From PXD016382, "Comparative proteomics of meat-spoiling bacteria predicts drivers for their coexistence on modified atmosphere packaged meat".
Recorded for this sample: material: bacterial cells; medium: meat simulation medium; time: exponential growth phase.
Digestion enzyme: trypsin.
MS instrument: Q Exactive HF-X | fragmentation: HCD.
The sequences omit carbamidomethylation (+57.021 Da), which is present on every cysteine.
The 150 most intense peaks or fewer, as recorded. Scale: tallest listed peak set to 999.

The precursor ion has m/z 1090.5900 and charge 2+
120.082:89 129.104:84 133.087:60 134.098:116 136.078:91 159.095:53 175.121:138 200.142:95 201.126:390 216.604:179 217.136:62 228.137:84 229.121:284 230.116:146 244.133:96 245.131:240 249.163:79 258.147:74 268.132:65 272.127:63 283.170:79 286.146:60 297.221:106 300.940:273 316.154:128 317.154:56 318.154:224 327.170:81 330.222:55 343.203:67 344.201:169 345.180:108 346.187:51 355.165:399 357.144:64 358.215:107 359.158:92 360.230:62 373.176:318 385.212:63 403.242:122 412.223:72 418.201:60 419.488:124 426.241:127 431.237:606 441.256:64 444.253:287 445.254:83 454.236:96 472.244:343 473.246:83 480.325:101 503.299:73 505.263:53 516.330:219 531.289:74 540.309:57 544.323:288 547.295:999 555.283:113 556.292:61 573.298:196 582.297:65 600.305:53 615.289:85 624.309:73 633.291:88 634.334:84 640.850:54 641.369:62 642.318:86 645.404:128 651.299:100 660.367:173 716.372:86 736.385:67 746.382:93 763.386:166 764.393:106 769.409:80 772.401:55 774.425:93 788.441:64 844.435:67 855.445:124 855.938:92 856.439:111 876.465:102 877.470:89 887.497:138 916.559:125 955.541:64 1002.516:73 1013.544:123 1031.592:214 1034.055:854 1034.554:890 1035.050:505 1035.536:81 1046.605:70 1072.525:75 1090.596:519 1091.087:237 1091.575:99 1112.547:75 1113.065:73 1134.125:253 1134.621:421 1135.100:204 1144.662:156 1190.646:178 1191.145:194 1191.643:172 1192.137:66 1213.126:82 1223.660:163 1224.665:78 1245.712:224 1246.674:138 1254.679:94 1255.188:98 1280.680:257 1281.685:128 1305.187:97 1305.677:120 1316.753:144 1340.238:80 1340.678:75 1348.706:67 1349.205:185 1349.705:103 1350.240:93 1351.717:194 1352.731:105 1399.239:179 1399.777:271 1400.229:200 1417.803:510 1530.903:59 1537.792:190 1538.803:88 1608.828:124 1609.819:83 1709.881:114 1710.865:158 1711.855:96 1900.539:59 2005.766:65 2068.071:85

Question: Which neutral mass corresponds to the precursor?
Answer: Take the m/z, subtract 1.00728, multiply what remains by 2, and you get 2179.165 Da.

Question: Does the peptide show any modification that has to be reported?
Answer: No, none.

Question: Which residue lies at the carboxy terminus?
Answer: R, arginine.

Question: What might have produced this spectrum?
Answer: LPFITAGEAGPLHLEMNLTR
Confidence: 0.99

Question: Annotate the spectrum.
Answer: 120.082 immonium F | 175.121 y1+ | 230.116 TAG internal | 330.222 a3+ | 343.203 ITAG internal | 355.165 EAGP internal | 358.215 b3+ | 359.158 TAGE internal | 503.299 y4+ | 634.334 y5+ | 640.850 y11++ | 763.386 y6+ | 764.393 y6+ isotope | 769.409 y14++ | 855.445 y16++ | 876.465 y7+ | 877.470 y7+ isotope | 1013.544 y8+ | 1034.055 y19++ | 1034.554 y19++ isotope | 1035.050 y19++ 2nd isotope | 1090.596 prec++ | 1223.660 y10+ | 1224.665 y10+ isotope | 1280.680 y11+ | 1281.685 y11+ isotope | 1351.717 y12+ | 1352.731 y12+ isotope | 1399.777 b14-H2O+ | 1417.803 b14+ | 1537.792 y14+ | 1538.803 y14+ isotope | 1608.828 y15+ | 1609.819 y15+ isotope | 1709.881 y16+